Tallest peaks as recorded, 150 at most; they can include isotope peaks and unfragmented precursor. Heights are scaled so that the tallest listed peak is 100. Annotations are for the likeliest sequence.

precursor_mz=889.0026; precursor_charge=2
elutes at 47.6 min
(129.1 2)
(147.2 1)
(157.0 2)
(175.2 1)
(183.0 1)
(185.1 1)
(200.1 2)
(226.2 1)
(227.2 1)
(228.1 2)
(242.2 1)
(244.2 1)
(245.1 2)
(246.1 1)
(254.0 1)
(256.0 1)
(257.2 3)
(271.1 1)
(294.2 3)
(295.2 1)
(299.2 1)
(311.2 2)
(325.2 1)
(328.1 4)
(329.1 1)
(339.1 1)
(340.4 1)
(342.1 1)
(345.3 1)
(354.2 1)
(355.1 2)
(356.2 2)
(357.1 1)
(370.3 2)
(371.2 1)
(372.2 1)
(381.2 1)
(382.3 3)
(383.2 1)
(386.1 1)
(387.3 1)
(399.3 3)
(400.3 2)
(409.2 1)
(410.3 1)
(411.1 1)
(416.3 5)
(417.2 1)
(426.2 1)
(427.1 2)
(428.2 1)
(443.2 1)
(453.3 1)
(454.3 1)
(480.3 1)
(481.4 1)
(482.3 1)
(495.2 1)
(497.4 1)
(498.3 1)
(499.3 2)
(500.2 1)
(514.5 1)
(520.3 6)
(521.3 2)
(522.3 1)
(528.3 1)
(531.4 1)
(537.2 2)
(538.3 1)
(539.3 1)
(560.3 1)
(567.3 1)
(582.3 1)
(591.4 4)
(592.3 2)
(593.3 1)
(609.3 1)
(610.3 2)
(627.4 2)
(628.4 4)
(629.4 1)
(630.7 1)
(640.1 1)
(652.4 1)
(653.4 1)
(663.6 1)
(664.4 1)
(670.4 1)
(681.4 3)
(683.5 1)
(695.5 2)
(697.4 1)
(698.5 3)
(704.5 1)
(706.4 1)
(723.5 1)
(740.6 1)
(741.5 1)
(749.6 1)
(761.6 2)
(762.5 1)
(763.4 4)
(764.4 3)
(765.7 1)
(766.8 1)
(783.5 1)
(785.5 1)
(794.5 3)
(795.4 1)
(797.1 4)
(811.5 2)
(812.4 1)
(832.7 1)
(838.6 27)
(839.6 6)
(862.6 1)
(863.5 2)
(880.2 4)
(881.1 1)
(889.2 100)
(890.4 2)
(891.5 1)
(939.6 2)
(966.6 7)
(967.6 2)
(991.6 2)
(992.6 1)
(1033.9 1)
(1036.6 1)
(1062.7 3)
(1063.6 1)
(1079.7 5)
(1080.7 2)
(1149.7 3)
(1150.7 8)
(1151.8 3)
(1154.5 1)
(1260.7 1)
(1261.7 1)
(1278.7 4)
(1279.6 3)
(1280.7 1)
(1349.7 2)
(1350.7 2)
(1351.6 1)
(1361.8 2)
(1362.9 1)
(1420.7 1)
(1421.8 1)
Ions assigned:
- 175.2: y1
- 185.1: b2
- 328.1: y3-NH3
- 345.3: y3
- 370.3: b4
- 399.3: y4-NH3
- 416.3: y4
- 417.2: y4 13C
- 481.4: b5-H2O
- 482.3: b5-NH3
- 499.3: b5
- 500.2: b5 13C
- 609.3: b6-H2O
- 627.4: b6
- 628.4: y6
- 629.4: y6 13C
- 670.4: a7
- 681.4: b7-NH3
- 698.5: b7
- 723.5: y7-H2O
- 794.5: b8-NH3
- 795.4: b8-NH3 13C
- 797.1: y15²⁺
- 811.5: b8
- 812.4: b8 13C
- 838.6: y8
- 839.6: y8 13C
- 880.2: parent-H2O²⁺
- 939.6: b9
- 966.6: y9
- 967.6: y9 13C
- 1036.6: b10
- 1062.7: y10-NH3
- 1063.6: y10-NH3 13C
- 1079.7: y10
- 1080.7: y10 13C
- 1149.7: b11
- 1150.7: y11
- 1151.8: y11 13C
- 1278.7: y12
- 1279.6: y12 13C
- 1361.8: b13
- 1362.9: b13 13C
Suggested sequence: LAANEQALKPLPDAVAR
Est. probability: 99%
Competing matches: nothing close
Mods: none | Calculated monoisotopic mass: 1775.9894 Da | Intensity explained: 36% | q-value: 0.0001 | Neutral mass: 1775.991 Da | Residues the ladder does not order: L1-A2, A3-N4, P12-D13, V15-A16

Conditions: Taxonomy: Methylorubrum extorquens PA1. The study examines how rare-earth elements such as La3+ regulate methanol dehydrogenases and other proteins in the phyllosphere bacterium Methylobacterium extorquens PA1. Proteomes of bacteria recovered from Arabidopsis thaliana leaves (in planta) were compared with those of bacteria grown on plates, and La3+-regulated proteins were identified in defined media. Conditions of this sample: strain: PA1; material: bacterial cells; setting: in planta (Arabidopsis thaliana phyllosphere). The protease here was trypsin. MS2 spectra: HCD, acquired on Orbitrap Fusion. Low-resolution MS/MS; allow 0.5 m/z on fragment masses.